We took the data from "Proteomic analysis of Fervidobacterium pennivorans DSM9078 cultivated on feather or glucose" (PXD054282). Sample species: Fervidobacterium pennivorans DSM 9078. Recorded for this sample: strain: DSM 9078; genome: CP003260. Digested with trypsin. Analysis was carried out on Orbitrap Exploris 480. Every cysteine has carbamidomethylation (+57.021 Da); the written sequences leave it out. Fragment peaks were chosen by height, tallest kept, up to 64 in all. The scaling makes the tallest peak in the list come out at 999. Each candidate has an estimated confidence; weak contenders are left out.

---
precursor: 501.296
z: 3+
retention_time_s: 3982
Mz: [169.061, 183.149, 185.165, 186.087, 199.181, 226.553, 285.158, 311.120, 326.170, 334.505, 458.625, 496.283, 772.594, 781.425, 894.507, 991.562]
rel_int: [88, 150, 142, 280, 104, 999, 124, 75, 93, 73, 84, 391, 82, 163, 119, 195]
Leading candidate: ANVLLPLDTYVKR
Match probability: 0.90
Elemental formula: C69H116N18O19
Explained intensity: 46%
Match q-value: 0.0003
Stretches of unproven order: A1-N2, D8-R13
Labelled peaks: 169.06 -> b2-NH3; 186.09 -> b2; 285.16 -> b3; 326.17 -> int. PLD; 496.28 -> y8++; 781.43 -> y6; 894.51 -> y7; 991.56 -> y8